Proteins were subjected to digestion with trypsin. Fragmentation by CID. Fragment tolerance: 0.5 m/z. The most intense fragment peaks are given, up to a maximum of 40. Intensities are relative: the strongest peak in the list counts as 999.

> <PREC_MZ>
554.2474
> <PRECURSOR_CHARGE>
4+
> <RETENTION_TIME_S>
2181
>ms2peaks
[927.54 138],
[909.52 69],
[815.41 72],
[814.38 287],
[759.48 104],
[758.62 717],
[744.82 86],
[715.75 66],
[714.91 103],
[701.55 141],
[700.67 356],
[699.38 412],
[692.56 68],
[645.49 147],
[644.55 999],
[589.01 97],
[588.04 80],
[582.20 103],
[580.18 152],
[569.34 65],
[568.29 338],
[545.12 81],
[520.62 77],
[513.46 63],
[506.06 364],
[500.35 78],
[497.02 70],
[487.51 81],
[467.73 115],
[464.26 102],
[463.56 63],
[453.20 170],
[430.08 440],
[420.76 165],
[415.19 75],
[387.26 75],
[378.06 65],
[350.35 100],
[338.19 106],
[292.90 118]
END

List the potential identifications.
MKKNDIDQWQLDMDDYR
P(correct): 90%
Also possible: none close

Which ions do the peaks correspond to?
338.19 [y2]; 350.35 [y5(2+)]; 430.08 [b10(3+)]; 453.20 [y3]; 464.26 [y7(2+)]; 467.73 [b11(3+)]; 487.51 [b8(2+)]; 506.06 [b12(3+)]; 568.29 [y4]; 569.34 [y4 iso1]; 580.18 [b9(2+)]; 644.55 [b10(2+)]; 699.38 [y5]; 700.67 [b11(2+)]; 758.62 [b12(2+)]; 814.38 [y6]; 815.41 [y6 iso1]; 909.52 [y7-18]; 927.54 [y7]

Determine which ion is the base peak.
m/z 644.55, ion b10(2+), the first 10 residues (MKKNDIDQWQ), charge 2+.

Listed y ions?
y2, y3, y4, y5, y6 and y7.